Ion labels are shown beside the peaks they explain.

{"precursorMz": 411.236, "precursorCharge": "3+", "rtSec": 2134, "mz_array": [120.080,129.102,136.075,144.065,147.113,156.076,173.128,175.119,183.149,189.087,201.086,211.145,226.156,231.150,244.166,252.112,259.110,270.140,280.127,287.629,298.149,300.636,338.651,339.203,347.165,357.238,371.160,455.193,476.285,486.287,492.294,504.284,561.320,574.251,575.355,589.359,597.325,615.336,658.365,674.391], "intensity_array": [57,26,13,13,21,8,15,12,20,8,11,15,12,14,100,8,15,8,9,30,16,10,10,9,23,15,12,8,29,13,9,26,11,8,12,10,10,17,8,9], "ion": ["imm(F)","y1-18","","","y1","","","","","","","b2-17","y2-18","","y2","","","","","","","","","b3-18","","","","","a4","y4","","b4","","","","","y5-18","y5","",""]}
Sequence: KVEFIEELPK (99%)
Intensity explained: 49%
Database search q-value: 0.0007
Protein: Acyl-coenzyme A synthetase ACSM3, mitochondrial (Acsm3, Q3UNX5)
Protein positions: 552-561
Organism: Mus musculus
Order taken from the database: K1-F4, E7-L8

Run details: Material from Mus musculus was analysed. Sample details: material: liver; extract: carbamyl-lysine peptide immunoenrichment. Digestion of the proteins employed trypsin. MS instrument: Orbitrap Fusion Lumos | fragmentation: HCD.